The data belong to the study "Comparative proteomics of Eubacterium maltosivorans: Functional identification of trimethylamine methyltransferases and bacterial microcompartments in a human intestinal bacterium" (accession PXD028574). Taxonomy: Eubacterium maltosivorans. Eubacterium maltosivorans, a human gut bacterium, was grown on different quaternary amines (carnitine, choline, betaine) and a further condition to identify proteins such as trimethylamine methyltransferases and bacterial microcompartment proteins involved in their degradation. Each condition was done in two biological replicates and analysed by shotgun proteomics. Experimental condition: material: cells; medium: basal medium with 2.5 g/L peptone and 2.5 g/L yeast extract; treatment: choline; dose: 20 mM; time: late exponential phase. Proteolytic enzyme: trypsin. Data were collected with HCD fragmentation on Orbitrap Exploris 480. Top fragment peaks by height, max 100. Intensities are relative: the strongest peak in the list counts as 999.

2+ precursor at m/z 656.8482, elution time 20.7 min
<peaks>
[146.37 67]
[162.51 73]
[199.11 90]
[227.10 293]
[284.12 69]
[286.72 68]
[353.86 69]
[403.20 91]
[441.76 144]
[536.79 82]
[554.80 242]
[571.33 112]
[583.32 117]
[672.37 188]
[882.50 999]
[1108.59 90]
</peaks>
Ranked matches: {"FGPEPITSHSLK": "90%"}
Modifications: none; Formula: C60H93N15O18; Calculated monoisotopic mass: 1311.6823 Da; Bond coverage: 5 of 11; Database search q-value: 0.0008; Protein: 2-oxoacid:acceptor oxidoreductase subunit alpha (CPZ25_016880, A0A4P9CBB2); Location: 53-64
Marked peaks:
y5	571.33
y6	672.37
y8	882.50
y8++	441.76
y10	1108.59
y10++	554.80
y11++	583.32
int. PE	227.10
int. GPE	284.12